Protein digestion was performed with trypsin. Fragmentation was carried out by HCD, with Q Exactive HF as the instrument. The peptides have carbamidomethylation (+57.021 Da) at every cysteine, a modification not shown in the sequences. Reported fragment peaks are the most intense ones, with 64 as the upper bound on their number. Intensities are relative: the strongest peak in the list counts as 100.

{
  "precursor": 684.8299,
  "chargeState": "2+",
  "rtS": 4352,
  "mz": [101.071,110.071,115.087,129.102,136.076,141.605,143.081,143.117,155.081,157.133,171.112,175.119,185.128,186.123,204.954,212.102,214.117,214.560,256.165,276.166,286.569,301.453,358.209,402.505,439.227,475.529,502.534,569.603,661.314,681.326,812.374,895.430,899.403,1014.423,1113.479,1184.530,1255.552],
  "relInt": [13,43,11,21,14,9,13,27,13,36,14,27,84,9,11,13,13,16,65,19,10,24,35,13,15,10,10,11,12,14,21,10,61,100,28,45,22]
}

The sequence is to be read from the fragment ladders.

The 2+ precursor at m/z 684.8299 corresponds to a neutral mass of 1367.645 Da.

y ions read from the C-terminal end; the starting point is water plus a proton (19.018):
y1 175.119: +156.101 = R
y2 276.166: +101.047 = T
y3 439.227: +163.061 = Y
y5 681.326: +242.099 = a mass that would fit N + Q
y6 812.374: +131.048 = M
y7 899.403: +87.029 = S
y8 1014.423: +115.020 = D
y9 1113.479: +99.056 = V
y10 1184.530: +71.051 = A
y11 1255.552: +71.022 = A
Spacing between the final y ion and MH+: 113.10 = L/I

The b ions, taken from the N-terminus, build up from a proton (1.007):
b2 185.128: +184.121 = a mass that would fit A + L/I
b3 256.165: +71.037 = A

Partial sequence: LAAVDSM<gap 242.099>YTR. L is written for L/I.

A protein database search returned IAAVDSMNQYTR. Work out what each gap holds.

Gap 242.099 -> NQ (242.102)
Whole peptide: calculated 1367.650 Da, measured 1367.645.

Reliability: 99%
Annotation: 101.071 Q immonium; 115.087 internal AA-CO; 136.076 Y immonium; 143.081 internal AA; 143.117 internal AV-CO; 157.133 a2; 171.112 internal AV; 175.119 y1; 185.128 b2; 256.165 b3; 276.166 y2; 439.227 y3; 681.326 y5; 812.374 y6; 899.403 y7; 1014.423 y8; 1113.479 y9; 1184.530 y10; 1255.552 y11